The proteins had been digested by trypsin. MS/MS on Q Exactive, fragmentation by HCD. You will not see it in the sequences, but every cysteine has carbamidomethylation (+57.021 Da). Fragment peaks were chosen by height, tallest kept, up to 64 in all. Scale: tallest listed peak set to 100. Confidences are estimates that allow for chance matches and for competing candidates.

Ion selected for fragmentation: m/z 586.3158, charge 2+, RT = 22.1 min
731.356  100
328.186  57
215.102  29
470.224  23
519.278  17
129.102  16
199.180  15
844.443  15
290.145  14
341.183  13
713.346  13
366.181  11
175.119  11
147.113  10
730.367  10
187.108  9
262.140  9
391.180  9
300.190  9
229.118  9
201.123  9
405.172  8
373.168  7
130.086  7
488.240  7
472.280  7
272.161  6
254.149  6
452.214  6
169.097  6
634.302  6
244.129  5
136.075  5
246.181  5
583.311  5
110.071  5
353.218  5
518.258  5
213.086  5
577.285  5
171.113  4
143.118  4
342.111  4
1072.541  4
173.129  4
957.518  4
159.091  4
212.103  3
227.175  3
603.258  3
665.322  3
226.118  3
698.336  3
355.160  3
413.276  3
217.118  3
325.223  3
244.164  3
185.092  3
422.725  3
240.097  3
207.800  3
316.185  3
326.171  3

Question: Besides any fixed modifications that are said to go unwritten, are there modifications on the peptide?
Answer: Yes, it is modified: deamidation on N9.

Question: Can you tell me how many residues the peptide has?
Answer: Its length is 10 residues.

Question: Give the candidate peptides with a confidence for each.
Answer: VDIIPDKEN(deam)K, 99%

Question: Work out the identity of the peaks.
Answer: y6+ = 731.356, b3+ = 328.186, b2+ = 215.102, internal-PDKE = 470.224, y4+ = 519.278, y1-H2O+ = 129.102, internal-II-CO = 199.180, y7+ = 844.443, internal-PDK = 341.183, y6-H2O+ = 713.346, y6++ = 366.181, y1+ = 147.113, a2+ = 187.108, y2+ = 262.140, y3+ = 391.180, a3+ = 300.190, internal-DI = 229.118, internal-DI-CO = 201.123, y3-H2O+ = 373.168, y1-NH3+ = 130.086, y5+ = 634.302, y2-H2O+ = 244.129, internal-PD = 213.086, y9+ = 1072.541, y8+ = 957.518, internal-II = 227.175, internal-PD-CO = 185.092, y7++ = 422.725, internal-IPD = 326.171

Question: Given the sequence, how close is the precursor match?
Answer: The expected m/z is 586.3139, making the error +3.3 ppm.

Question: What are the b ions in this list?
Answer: b2 and b3.

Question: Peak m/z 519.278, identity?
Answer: You are looking at y4+ at m/z 519.278, which corresponds to the last 4 residues (KENK), charge 1+.